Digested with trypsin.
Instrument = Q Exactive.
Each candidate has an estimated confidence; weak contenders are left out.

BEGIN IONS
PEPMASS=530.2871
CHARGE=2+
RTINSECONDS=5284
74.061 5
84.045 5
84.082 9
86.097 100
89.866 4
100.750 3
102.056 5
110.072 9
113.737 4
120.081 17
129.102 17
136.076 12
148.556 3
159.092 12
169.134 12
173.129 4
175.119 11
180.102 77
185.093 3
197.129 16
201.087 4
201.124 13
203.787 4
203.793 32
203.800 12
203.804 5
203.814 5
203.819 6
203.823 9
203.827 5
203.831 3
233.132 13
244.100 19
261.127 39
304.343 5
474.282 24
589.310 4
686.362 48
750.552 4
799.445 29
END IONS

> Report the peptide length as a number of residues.
8 residues in total.

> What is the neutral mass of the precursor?
That works out to 1058.560 Da: (m/z − 1.00728) × 2.

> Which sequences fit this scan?
  LM(+15.99)LPDWLR, 99%

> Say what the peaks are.
* 86.097 = Imm-L/I
* 159.092 = Imm-W
* 175.119 = y1
* 197.129 = b2-CH4SO
* 233.132 = a2
* 261.127 = b2
* 474.282 = y3
* 589.310 = y4
* 686.362 = y5
* 799.445 = y6

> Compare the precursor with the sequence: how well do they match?
A theoretical m/z of 530.2864 puts the error at +1.3 ppm.

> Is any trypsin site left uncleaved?
It has none.

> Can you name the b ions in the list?
b2.